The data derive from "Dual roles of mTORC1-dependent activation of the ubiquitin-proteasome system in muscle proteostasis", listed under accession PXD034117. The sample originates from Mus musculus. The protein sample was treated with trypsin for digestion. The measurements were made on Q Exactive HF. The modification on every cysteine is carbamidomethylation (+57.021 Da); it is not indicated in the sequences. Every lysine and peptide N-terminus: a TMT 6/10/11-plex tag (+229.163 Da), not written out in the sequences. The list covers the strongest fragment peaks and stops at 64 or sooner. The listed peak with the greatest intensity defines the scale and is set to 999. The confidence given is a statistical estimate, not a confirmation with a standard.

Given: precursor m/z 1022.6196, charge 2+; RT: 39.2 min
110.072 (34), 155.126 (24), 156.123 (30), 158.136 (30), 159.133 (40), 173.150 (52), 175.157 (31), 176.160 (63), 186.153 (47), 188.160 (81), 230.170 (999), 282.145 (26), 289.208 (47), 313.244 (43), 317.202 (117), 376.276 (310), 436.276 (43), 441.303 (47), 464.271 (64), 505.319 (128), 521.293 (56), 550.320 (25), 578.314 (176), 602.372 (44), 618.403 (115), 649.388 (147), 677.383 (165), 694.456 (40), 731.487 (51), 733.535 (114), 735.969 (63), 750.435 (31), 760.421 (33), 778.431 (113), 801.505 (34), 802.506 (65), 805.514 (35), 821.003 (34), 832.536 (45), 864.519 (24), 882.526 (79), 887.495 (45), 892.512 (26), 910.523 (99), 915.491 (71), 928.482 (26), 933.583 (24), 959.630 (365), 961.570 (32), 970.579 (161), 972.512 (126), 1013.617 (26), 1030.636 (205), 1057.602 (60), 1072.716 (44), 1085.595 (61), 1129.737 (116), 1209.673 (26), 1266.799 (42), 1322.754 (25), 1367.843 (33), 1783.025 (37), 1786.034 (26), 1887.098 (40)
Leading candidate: SFGGVTHGLPEKK, almost certain, 99%
Modified residues: only the fixed ones
Calculated mass: 2043.2085 Da
Backbone bonds with an ion: 11 of 12
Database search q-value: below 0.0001
From protein: Very long-chain specific acyl-CoA dehydrogenase, mitochondrial (Acadvl, P50544)
Protein positions: 288-300
Peaks accounted for: 230.170 whole tag, 959.630 y4, 376.276 y1, 578.314 b4, 677.383 b5, 649.388 a5, 972.512 b8, 317.202 b1, 1129.737 y6, 733.535 y2, 778.431 b6, 915.491 b7, 464.271 b2, 1085.595 b9, 1057.602 a9, 521.293 b3, 289.208 a1, 887.495 a7, 1072.716 y5, 436.276 a2, 1266.799 y7, 110.072 immonium H, 1367.843 y8, 760.421 b6-H2O, 750.435 a6, 1013.617 precursor-H2O^2, 550.320 a4, 864.519 y12^2